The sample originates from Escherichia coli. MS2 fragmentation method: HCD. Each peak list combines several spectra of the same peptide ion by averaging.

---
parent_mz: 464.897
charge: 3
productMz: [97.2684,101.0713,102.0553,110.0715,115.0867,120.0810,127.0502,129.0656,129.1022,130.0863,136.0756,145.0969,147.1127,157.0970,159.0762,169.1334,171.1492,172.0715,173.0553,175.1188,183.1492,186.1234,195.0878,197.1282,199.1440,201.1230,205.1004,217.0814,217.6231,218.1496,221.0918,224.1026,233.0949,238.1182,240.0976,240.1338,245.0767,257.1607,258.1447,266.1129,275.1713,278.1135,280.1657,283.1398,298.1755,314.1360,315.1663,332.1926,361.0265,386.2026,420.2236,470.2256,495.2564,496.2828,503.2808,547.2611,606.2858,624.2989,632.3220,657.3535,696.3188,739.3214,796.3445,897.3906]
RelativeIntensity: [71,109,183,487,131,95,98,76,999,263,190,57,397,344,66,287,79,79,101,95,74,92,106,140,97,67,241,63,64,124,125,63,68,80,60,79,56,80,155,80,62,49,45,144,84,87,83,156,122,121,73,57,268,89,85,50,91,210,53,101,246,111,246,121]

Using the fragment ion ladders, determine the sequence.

The neutral mass is 1391.669 Da for the 3+ precursor at m/z 464.897.

y-ion ladder, read starting at the C-terminus, from H2O plus a proton (19.018):
y1 147.1127: +128.0949 = K
y2 218.1496: +71.0369 = A
y3 332.1926: +114.0430 = N
y4 495.2564: +163.0638 = Y
y5 624.2989: +129.0425 = E
y6 739.3214: +115.0225 = D
y7 796.3445: +57.0231 = G
y8 897.3906: +101.0461 = T
Delta mass, final y ion to intact peptide (MH+): 495.29 = a stretch that the mass alone does not identify

Here is the b series, read from the N-terminus and starting from a proton (1.007):
b2 172.0715: +171.0642 = possibly G + N
b ion 496.2828: +324.2113 = a stretch that the mass alone does not identify

That gives [gap 171.0642][gap 324.2113]TGDEYNAK; these steps do not settle the rest.

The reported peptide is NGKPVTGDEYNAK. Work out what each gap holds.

NG weighs 171.064, for the gap of 171.0642.
KPV weighs 324.216, for the gap of 324.2113.
Its calculated mass is 1391.668 Da, and the precursor gives 1391.669.

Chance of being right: 0.99
Peak assignments: 102.06 imm E, 129.10 y1-H2O+, 130.09 y1-NH3+, 136.08 imm Y, 147.11 y1+, 172.07 b2+, 201.12 y2-NH3+, 218.15 y2+, 240.13 b5-NH3++, 258.14 int(VTG), 280.17 int(PVT-H2O), 283.14 b3-NH3+, 298.18 int(PVT), 315.17 y3-NH3+, 332.19 y3+, 470.23 int(PVTGD), 495.26 y4+, 496.28 b5+, 547.26 y10++, 606.29 y5-H2O+, 624.30 y5+, 739.32 y6+, 796.34 y7+, 897.39 y8+